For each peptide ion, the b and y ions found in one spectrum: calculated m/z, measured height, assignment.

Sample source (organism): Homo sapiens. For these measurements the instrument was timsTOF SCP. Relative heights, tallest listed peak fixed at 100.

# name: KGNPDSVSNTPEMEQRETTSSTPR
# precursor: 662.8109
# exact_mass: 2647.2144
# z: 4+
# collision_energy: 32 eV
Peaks
373.219 42 y3
375.193 65 y7²⁺
460.251 19 y4
599.278 30 b6
646.315 66 y11²⁺
698.347 53 b7
711.836 51 y12²⁺
776.357 54 y13²⁺
785.379 34 b8
824.883 100 y14²⁺
875.407 39 y15²⁺
899.422 80 b9
1000.469 53 b10
//

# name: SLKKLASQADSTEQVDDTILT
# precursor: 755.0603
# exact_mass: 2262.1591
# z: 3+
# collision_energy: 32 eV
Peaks
233.150 54 y2
457.313 67 b4
464.285 73 b9²⁺
570.397 14 b5
641.434 65 b6
680.359 83 b13²⁺
744.389 57 b14²⁺
793.923 100 b15²⁺
851.436 74 b16²⁺
856.525 35 b8
959.474 56 b18²⁺
1016.016 68 b19²⁺
1072.558 62 b20²⁺
1129.621 11 b11
//

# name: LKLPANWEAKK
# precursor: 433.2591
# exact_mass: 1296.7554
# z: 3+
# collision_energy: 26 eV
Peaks
242.186 69 b2
275.208 23 y2
331.187 68 y5²⁺
346.245 22 y3
355.270 51 b3
472.253 71 y8²⁺
475.287 86 y4
523.360 53 b5
637.403 10 b6
661.367 60 y5
775.410 100 y6
846.447 50 y7
943.500 38 y8
//

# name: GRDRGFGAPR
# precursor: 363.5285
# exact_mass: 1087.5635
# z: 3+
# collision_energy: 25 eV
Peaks
272.172 19 y2
329.157 32 b3
343.209 30 y3
373.688 50 b7²⁺
380.714 45 y7²⁺
400.230 100 y4
409.207 36 b8²⁺
438.228 22 y8²⁺
547.299 20 y5
604.320 6 y6
//